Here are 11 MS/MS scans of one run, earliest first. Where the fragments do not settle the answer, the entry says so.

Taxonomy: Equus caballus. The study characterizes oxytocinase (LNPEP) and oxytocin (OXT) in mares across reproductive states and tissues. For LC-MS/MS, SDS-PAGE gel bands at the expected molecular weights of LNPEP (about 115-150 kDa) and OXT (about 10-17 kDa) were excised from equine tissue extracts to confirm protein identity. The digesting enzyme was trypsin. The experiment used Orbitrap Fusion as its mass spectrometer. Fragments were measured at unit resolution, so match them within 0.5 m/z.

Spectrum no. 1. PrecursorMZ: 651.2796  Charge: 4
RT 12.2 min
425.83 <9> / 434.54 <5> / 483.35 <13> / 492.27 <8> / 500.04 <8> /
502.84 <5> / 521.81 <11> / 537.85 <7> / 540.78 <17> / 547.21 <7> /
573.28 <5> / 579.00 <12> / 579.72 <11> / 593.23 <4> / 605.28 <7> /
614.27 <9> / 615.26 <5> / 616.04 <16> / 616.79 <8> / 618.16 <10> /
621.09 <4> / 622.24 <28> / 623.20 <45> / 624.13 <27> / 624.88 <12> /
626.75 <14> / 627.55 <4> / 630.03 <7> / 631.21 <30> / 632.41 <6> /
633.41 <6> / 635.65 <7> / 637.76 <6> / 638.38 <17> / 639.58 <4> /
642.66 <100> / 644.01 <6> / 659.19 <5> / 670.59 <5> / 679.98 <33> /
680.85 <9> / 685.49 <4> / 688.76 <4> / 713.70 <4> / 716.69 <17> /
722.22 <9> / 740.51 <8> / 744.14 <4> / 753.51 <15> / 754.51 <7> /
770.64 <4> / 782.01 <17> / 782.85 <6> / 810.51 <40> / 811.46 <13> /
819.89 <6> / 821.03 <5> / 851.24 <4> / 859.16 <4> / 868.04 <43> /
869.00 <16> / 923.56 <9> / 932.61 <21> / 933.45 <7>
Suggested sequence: no peptide assigned

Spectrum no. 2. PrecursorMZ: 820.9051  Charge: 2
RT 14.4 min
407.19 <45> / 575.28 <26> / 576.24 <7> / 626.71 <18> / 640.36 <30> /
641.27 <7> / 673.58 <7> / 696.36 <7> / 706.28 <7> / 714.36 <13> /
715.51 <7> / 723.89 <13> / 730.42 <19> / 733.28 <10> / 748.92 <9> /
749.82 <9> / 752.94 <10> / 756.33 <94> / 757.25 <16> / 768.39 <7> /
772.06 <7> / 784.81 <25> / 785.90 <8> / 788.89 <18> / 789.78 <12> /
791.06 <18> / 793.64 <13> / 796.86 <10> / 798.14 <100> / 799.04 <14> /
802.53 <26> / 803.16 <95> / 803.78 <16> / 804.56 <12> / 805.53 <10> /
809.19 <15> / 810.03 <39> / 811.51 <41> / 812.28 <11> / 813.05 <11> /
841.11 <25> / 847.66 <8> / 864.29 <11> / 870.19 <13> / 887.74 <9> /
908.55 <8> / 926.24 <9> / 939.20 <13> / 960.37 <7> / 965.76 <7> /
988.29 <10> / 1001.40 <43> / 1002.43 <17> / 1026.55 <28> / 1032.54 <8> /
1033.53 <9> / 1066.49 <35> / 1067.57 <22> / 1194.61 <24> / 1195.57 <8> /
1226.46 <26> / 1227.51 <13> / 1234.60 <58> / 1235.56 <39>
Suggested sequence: SQAKPGAPGGSGAPAPQY
Est. probability: 0.85
Lower-ranked matches: none of these, 0.15
Theoretical neutral mass: 1639.7954 Da | Explained intensity: 32% | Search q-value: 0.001
Annotation: 407.19 y3; 575.28 y5; 576.24 y5 isotope; 640.36 b7; 641.27 b7 isotope; 768.39 y17-H2O++; 811.51 parent-H2O++; 1001.40 y11; 1002.43 y11 isotope; 1066.49 b13; 1067.57 b13 isotope; 1226.46 y14; 1227.51 y14 isotope; 1234.60 b15; 1235.56 b15 isotope

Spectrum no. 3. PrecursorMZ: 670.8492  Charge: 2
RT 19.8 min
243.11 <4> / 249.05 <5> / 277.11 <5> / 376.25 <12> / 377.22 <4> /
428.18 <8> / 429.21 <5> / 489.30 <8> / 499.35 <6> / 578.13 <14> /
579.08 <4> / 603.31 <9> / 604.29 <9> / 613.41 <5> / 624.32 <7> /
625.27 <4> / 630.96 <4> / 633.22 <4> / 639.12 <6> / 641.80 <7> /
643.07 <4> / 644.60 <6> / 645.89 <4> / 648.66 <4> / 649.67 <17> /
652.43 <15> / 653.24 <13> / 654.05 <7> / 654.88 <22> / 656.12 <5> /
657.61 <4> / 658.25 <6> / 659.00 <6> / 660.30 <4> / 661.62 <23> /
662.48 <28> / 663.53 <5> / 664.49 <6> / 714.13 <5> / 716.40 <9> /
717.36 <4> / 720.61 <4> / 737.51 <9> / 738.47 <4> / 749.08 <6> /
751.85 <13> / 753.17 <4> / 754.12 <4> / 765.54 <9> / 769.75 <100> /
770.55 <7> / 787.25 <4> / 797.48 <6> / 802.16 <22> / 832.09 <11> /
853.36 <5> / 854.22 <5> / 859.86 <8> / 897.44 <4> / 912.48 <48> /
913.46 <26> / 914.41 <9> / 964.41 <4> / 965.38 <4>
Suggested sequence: SVLQPVGNGEQGR
Est. probability: 0.50
Lower-ranked matches: none of these, 0.50
Annotation: 428.18 b4; 489.30 y4; 578.13 y11++; 624.32 b6; 660.30 y6; 661.62 parent-H2O++; 664.49 b7-NH3; 964.41 b10-NH3

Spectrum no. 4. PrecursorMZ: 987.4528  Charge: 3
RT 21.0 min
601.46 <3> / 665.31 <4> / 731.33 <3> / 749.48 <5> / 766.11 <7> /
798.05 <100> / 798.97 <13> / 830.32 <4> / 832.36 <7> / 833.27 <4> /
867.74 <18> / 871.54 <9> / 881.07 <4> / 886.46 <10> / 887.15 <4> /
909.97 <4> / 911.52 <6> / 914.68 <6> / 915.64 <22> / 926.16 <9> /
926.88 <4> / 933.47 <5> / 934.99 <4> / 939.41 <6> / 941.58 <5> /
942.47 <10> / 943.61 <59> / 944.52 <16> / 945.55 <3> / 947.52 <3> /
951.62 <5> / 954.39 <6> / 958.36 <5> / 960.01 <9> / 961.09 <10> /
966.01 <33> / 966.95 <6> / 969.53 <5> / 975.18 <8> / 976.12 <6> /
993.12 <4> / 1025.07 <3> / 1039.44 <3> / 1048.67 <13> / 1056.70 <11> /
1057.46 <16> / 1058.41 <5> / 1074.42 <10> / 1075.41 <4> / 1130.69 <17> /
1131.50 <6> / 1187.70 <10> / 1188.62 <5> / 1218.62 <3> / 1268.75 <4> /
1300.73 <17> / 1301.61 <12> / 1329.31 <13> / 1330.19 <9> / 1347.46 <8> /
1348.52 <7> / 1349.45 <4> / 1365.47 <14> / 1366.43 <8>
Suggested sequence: no confident match

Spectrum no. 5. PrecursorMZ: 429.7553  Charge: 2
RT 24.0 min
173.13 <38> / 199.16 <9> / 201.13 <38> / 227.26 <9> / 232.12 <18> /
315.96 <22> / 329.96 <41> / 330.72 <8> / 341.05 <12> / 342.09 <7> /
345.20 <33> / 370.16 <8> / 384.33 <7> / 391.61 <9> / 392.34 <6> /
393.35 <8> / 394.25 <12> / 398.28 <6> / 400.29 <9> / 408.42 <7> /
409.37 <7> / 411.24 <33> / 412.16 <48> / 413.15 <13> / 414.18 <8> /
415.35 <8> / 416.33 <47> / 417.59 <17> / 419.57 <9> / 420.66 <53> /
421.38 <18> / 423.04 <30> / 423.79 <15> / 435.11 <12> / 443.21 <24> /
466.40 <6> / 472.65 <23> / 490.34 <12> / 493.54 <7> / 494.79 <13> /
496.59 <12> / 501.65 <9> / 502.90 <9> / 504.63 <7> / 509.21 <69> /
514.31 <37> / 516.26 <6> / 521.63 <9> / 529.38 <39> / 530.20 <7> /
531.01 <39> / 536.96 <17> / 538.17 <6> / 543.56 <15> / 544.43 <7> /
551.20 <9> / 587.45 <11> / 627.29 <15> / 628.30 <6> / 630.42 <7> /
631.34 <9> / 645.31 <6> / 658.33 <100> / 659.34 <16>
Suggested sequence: SLELAIGR
Est. probability: 0.80
Lower-ranked matches: none of these, 0.20
Annotation: 173.13 a2; 201.13 b2; 232.12 y2; 329.96 y6++ or b3; 345.20 y3; 398.28 y4-H2O; 416.33 y4; 420.66 parent-H2O++; 443.21 b4; 514.31 b5; 529.38 y5; 530.20 y5 isotope; 627.29 b6; 628.30 b6 isotope; 658.33 y6; 659.34 y6 isotope

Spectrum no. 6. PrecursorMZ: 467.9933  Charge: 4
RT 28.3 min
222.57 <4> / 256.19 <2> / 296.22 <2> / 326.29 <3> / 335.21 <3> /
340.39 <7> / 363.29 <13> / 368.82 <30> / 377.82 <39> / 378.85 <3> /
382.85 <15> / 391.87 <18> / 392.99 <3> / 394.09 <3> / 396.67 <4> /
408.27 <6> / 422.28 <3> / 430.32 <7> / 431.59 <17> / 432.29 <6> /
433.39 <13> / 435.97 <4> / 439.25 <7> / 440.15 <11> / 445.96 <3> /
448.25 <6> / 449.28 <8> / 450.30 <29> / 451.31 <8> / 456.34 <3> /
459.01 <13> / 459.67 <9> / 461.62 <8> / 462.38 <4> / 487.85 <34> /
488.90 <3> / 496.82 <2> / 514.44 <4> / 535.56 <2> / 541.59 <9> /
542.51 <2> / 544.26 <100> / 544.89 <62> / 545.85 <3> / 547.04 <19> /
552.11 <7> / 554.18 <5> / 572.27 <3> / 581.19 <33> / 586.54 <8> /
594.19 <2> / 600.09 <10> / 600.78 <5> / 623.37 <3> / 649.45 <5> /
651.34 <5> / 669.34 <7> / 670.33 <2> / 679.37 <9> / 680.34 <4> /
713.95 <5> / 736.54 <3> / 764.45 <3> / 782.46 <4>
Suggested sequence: not identified

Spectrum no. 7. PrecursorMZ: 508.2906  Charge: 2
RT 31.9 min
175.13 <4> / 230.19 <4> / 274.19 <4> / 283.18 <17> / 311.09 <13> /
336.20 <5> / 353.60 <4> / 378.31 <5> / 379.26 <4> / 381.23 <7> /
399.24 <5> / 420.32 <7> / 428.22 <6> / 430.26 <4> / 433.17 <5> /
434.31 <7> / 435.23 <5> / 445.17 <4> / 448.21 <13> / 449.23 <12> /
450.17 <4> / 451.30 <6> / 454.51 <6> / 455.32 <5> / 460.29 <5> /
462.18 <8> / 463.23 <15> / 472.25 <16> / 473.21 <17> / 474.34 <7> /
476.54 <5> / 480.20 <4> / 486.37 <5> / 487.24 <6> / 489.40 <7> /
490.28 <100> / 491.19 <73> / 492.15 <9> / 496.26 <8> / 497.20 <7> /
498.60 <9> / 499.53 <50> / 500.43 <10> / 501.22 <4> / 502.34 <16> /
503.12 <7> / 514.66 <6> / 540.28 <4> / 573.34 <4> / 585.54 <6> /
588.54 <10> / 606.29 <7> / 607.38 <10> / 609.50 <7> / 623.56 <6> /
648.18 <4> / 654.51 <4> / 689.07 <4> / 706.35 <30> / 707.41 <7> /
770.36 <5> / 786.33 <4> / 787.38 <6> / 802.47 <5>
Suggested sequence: unidentified

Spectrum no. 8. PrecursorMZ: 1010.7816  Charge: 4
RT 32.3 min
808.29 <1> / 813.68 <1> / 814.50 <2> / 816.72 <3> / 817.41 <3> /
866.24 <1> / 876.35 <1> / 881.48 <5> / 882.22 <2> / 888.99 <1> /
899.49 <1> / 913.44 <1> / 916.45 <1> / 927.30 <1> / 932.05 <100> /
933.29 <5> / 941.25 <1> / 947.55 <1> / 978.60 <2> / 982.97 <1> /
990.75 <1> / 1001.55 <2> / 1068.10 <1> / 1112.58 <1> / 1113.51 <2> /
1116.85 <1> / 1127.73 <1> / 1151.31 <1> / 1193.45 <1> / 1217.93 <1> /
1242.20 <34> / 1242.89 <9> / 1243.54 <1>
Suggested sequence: unknown

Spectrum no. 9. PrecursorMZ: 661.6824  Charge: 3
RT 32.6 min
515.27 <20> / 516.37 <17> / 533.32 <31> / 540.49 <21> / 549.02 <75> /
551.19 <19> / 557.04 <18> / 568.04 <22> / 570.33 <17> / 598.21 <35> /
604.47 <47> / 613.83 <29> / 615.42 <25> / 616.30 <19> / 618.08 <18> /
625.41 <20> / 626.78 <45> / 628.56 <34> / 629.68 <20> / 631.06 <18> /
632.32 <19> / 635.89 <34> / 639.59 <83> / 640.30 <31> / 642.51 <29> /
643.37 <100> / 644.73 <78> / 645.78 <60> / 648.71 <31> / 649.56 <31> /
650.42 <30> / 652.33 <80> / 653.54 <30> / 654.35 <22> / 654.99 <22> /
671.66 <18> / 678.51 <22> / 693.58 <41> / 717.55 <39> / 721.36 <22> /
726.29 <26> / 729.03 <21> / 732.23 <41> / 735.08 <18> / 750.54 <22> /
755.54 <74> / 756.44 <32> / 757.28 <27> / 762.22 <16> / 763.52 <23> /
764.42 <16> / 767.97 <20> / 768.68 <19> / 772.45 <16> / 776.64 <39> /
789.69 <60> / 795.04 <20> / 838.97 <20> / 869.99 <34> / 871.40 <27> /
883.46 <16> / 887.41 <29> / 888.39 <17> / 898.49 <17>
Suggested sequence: GLDKIAC[Carbamidomethyl]EPQNEINLLR
Est. probability: 0.65
Lower-ranked matches: none of these, 0.35
Annotation: 515.27 y4; 549.02 y9++; 557.04 b10++; 598.21 b6; 628.56 y5; 678.51 b12++; 693.58 y11++; 729.03 y12++; 735.08 b13++; 871.40 y7; 887.41 b8; 888.39 b8 isotope

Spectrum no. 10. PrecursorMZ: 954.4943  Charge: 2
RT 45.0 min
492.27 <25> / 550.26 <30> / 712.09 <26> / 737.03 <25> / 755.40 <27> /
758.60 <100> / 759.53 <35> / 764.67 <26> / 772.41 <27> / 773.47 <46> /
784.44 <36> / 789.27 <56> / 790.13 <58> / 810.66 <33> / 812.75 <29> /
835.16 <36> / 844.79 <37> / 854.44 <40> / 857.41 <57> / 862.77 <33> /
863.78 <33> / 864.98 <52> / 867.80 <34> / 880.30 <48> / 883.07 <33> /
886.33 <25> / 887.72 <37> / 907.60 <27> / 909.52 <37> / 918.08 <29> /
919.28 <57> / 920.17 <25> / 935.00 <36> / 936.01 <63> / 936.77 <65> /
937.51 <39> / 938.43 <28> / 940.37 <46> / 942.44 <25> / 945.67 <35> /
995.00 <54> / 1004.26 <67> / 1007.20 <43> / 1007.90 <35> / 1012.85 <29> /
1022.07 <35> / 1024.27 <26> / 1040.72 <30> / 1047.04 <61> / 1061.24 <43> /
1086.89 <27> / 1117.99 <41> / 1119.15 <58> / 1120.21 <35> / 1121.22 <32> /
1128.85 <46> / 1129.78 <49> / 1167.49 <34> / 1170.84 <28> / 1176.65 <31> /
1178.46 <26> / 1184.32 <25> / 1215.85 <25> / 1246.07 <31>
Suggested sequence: unassigned

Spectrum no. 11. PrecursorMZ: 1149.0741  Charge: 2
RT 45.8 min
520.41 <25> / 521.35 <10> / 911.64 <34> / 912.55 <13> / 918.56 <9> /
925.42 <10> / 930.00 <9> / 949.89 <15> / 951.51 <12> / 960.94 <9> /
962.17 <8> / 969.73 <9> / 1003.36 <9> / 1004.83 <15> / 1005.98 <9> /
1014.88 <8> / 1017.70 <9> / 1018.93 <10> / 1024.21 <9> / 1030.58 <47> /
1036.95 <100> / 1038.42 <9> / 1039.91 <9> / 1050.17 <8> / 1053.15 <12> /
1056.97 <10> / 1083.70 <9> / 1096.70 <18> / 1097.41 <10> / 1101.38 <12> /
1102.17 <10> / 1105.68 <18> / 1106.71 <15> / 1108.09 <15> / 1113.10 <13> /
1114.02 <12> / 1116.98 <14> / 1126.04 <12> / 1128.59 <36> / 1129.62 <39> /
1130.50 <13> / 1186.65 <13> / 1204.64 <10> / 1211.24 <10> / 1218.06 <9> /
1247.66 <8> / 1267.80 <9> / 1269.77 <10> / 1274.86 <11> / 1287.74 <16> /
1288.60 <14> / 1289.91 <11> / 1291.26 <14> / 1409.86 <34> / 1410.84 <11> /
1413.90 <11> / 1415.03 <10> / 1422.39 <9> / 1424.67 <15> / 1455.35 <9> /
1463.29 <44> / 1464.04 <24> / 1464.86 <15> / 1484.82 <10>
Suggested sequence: unknown